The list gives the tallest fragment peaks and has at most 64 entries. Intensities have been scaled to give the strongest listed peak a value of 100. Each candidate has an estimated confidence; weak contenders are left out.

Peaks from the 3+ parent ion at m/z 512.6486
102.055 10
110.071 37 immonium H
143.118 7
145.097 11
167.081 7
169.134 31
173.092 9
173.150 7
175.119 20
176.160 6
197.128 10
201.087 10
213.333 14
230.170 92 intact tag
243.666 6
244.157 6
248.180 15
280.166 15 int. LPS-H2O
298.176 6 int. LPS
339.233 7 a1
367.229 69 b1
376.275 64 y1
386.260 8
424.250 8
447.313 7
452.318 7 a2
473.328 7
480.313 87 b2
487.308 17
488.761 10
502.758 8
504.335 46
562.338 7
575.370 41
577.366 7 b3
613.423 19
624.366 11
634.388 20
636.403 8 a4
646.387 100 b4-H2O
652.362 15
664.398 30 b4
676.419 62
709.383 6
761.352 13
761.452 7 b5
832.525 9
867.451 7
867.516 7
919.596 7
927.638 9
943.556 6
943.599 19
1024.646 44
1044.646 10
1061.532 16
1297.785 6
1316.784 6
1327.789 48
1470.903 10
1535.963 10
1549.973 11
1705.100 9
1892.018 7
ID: [+229.1629]-HLPSPQLGTK[+229.1629]
Confidence: near certain, 98%
Close rivals: nothing close
PTMs: a TMT 6/10/11-plex tag on the N-terminus and a TMT 6/10/11-plex tag on K10; Formula: C64[13C]8H120N16[15N]2O18; Monoisotopic mass: 1534.9237 Da; Explained intensity: 43%; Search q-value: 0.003; Source protein: Pleckstrin homology domain-containing family A member 4 (PLEKHA4, Q9H4M7); Protein positions: 572-581; Order not fixed by the main ion series: Q6-T9

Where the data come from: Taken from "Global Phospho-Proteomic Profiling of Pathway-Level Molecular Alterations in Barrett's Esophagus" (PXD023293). The sample was prepared from Homo sapiens. Proteolytic enzyme: trypsin. The mass spectrometer was Q Exactive HF-X. The peak lists were processed by MaxQuant, which moves fragments of known charge to their 1+ m/z.